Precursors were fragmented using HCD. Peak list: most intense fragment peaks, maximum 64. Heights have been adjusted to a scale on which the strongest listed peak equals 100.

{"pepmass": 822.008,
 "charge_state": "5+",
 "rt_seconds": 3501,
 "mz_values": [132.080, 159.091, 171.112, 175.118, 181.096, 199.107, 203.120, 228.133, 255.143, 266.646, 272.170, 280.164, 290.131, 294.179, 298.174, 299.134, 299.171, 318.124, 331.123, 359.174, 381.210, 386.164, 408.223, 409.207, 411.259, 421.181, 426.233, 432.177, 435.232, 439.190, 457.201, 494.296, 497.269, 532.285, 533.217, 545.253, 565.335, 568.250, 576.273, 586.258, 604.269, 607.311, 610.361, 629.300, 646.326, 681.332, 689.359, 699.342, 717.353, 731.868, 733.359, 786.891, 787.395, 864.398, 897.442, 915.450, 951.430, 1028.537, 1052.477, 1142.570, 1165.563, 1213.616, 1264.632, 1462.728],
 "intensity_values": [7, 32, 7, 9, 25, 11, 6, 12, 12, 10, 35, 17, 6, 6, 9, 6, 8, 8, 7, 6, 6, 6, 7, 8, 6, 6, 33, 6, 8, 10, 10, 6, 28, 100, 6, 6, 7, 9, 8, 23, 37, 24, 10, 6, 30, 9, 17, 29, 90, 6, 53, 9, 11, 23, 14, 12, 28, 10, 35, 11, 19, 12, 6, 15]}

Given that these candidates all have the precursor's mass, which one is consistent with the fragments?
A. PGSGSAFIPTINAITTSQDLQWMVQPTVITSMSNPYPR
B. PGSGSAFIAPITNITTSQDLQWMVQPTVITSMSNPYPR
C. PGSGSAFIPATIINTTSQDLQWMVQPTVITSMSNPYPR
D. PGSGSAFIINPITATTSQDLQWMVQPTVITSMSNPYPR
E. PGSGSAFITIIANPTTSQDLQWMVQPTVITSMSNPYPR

The peptide is PGSGSAFIPTINAITTSQDLQWMVQPTVITSMSNPYPR (A).

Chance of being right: 99%
Peak identities: y4 (532.285), b8 (717.353), y6 (733.359), b7 (604.269), y9 (1052.477), y2 (272.170), int PTIN (426.233), immonium W (159.091), y5 (646.326), b8-18 (699.342), int PTINA (497.269), y8 (951.430), int PT-18 (181.096), y7 (864.398), b7-18 (586.258), y10 (1165.563), a8 (689.359), int PTV-18 (280.164), y13 (1462.728), b10-18 (897.442), b10 (915.450), b13 (1213.616), y2-17 (255.143), int IN (228.133), int PT (199.107), y14-18^2+ 13C (787.395), b12 (1142.570), b11 (1028.537), y4^2+ (266.646), b6-18 (439.190), b6 (457.201), int PTV (298.174), y14-18^2+ (786.891), y1 (175.118), int WM (318.124), a7 (576.273), int INA (299.171), y3 (435.232), int SQD (331.123), int PT-28 (171.112), int QWMV (545.253), y13^2+ (731.868), int PTVI (411.259), b5 (386.164), y5-17 (629.300), b4 (299.134), int MVQ (359.174), int TTS (290.131), y11 (1264.632)